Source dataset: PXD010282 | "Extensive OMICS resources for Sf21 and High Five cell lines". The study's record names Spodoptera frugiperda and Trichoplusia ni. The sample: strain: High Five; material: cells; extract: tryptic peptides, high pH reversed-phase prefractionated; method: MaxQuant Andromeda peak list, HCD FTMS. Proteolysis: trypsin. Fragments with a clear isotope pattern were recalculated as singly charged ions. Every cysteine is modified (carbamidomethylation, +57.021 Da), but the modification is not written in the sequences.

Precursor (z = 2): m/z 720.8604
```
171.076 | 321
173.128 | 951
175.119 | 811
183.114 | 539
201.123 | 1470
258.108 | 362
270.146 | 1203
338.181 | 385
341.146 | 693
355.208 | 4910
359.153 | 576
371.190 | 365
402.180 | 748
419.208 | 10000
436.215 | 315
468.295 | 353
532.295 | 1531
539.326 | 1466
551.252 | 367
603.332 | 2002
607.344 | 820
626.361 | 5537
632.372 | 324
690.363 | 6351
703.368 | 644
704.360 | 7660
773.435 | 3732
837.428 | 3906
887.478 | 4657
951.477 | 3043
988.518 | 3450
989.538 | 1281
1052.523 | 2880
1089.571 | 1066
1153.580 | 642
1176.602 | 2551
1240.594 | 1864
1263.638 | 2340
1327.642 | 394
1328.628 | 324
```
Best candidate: ISSTTNFSAIPM[Oxidation]R - 0.99
Elemental formula: C61H101N17O21S
Theoretical neutral mass: 1439.7079 Da
Share of listed intensity explained: 81%
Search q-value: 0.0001
Observed mass: 1439.706 Da
Stretches of unproven order: P11-M12
Ions assigned: a2 at 173.128 | y1 at 175.119 | b2-H2O at 183.114 | b2 at 201.123 | b3-H2O at 270.146 | y3-CH4SO at 355.208 | b4-H2O at 371.190 | y3-NH3 at 402.180 | y3 at 419.208 | y4-CH4SO at 468.295 | y4 at 532.295 | y5 at 603.332 | y6-CH4SO at 626.361 | y6 at 690.363 | y7-CH4SO at 773.435 | y7 at 837.428 | y8-CH4SO at 887.478 | y8 at 951.477 | y9-CH4SO at 988.518 | y9 at 1052.523 | y10-CH4SO at 1089.571 | y10 at 1153.580 | y11-CH4SO at 1176.602 | y11 at 1240.594 | y12-CH4SO at 1263.638 | y12 at 1327.642